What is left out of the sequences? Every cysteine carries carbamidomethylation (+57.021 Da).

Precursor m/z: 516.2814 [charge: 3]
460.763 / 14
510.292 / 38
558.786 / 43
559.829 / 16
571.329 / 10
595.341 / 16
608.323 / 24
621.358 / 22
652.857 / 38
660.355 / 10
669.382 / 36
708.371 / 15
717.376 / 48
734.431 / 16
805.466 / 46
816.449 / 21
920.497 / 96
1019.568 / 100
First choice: IEDAVVDALNKGFR
Confidence in the match: confident
Not ruled out: none found
Monoisotopic mass: 1545.8151 Da
Share of listed intensity explained: 76%
Backbone bonds with an ion: 9 of 13
Precursor neutral mass: 1545.822 Da
Residues whose order the peaks leave open: N10-R14
Labelled peaks: y5 at 621.358, y6 at 734.431, y7 at 805.466, y8 at 920.497, y8^2 at 460.763, y9 at 1019.568, y9^2 at 510.292, y10^2 at 559.829, y11^2 at 595.341, y12^2 at 652.857, y13^2 at 717.376, y13-H2O^2 at 708.371

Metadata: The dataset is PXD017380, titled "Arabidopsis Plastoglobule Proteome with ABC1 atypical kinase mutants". Taxon: Arabidopsis thaliana. The proteins underwent trypsin digestion. Mass spectrometer: Q Exactive.